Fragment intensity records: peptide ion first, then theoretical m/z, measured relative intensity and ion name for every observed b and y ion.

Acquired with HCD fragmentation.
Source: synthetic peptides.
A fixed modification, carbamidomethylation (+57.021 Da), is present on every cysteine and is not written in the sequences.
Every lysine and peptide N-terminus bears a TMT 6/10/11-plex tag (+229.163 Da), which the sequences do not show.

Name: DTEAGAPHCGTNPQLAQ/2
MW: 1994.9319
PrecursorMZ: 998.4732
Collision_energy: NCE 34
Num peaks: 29
147.076 7 y1
218.114 5 y2
331.198 3 y3
345.197 16 b1
446.245 5 b2
459.256 1 y4
504.751 18 b8++
556.309 27 y5
575.287 19 b3
584.766 18 b9++
613.277 15 b10++
646.325 14 b4
663.801 14 b11++
703.346 40 b5
720.822 98 b12++
769.349 21 b13++
774.383 100 b6
833.378 66 b14++
871.436 6 b7
889.920 26 b15++
925.439 16 b16++
988.452 2 y9
1008.495 22 b8
1125.511 3 y10
1168.525 3 b9
1222.563 6 y11
1225.547 4 b10
1326.595 3 b11
1440.637 17 b12

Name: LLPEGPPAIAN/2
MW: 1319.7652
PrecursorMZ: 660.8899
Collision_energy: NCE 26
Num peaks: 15
133.061 17 y1
204.098 29 y2
317.182 8 y3
343.254 5 b1
456.338 33 b2
485.272 4 y5
582.325 13 y6
639.346 5 y7
682.434 29 b4
739.455 85 b5
836.508 8 b6
865.441 8 y9
1004.598 100 b8
1117.682 58 b9
1188.719 9 b10

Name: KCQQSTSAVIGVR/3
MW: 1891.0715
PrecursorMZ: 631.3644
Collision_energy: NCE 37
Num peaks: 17
175.119 100 y1
374.233 7 b2++
438.262 21 b3++
502.292 21 b4++
545.808 14 b5++
573.317 57 y11++
596.331 14 b6++
639.847 29 b7++
675.366 64 b8++
701.430 29 y7
724.900 50 b9++
781.442 14 b10++
802.478 14 y8
809.953 14 b11++
889.510 21 y9
1017.569 14 y10
1305.658 7 y12

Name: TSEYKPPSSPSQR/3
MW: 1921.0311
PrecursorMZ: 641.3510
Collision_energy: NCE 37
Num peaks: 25
175.119 46 y1
303.178 4 y2
331.218 16 b1
379.693 3 y7++
418.250 8 b2
428.220 12 y8++
487.262 14 y4
534.310 100 b5++
547.292 28 b3
574.294 9 y5
582.837 11 b6++
606.849 10 y9++
661.326 6 y6
674.879 15 b8++
688.380 13 y10++
710.356 16 b4
718.395 25 b9++
752.901 4 y11++
758.379 23 y7
796.418 19 y12++
810.438 10 b11++
855.432 84 y8
874.467 20 b12++
1067.614 5 b5
1212.690 1 y9

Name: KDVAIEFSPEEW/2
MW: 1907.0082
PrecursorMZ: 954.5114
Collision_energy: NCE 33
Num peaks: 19
205.097 19 y1
334.140 18 y2
463.182 3 y3
557.847 100 b6++
560.235 74 y4
587.428 10 b1
631.381 60 b7++
647.267 12 y5
674.897 83 b8++
702.455 22 b2
723.424 5 b9++
787.945 35 b10++
801.523 12 b3
852.466 32 b11++
872.561 21 b4
985.645 19 b5
1114.687 28 b6
1261.756 19 b7
1348.788 22 b8

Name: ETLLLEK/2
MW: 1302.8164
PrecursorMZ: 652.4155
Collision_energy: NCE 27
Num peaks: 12
359.213 93 b1
376.276 100 y1
460.260 50 b2
505.318 77 y2
573.345 77 b3
618.402 95 y3
686.429 96 b4
731.486 59 y4
799.513 42 b5
844.570 26 y5
928.555 43 b6
945.618 43 y6

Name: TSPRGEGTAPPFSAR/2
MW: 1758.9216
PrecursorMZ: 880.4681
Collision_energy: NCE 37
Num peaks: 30
175.119 100 y1
246.156 12 y2
331.218 27 b1
333.188 12 y3
418.250 33 b2
480.257 6 y4
508.272 6 b8++
543.791 15 b9++
577.309 9 y5
592.317 45 b10++
640.843 21 b11++
671.404 18 b4
671.847 36 y13++
674.362 58 y6
714.378 21 b12++
715.363 12 y14++
745.399 21 y7
757.894 27 b13++
793.412 30 b14++
846.447 6 y8
857.468 39 b6
903.468 52 y9
1015.537 12 b8
1032.511 9 y10
1086.574 52 b9
1089.532 42 y11
1183.627 6 b10
1427.748 6 b12
1514.780 12 b13
1585.817 33 b14

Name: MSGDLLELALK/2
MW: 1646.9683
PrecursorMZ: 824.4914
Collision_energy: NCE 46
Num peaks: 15
361.211 23 b1
376.276 31 y1
448.243 10 b2
489.360 15 y2
505.264 6 b3
560.397 11 y3
620.291 100 b4
673.481 7 y4
733.375 32 b5
802.524 3 y5
846.459 18 b6
915.608 1 y6
975.502 22 b7
1088.586 4 b8
1159.623 2 b9

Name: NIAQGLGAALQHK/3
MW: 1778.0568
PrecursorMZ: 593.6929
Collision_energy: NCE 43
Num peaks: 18
257.171 24 y2++
344.213 46 b1
376.276 89 y1
377.742 1 y4++
457.297 60 b2
513.335 52 y2
528.334 59 b3
641.393 10 y3
656.393 40 b4
713.414 100 b5
754.477 6 y4
825.514 4 y5
826.498 16 b6
883.520 35 b7
953.573 3 y7
954.557 18 b8
1025.594 8 b9
1138.678 1 b10

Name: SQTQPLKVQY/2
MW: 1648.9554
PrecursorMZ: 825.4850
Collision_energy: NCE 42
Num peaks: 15
182.081 2 y1
310.140 3 y2
317.202 35 b1
445.261 50 b2
546.308 50 b3
621.385 30 b7++
670.919 9 b8++
674.367 100 b4
734.948 2 b9++
766.466 18 y4
771.420 11 b5
879.550 6 y5
884.504 29 b6
976.603 37 y6
1104.661 2 y7

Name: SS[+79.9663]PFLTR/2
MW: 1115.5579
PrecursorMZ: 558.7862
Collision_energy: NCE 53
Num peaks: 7
175.119 100 y1
276.167 19 y2
317.202 40 b1
389.251 9 y3
484.201 4 b2
536.319 6 y4
633.372 14 y5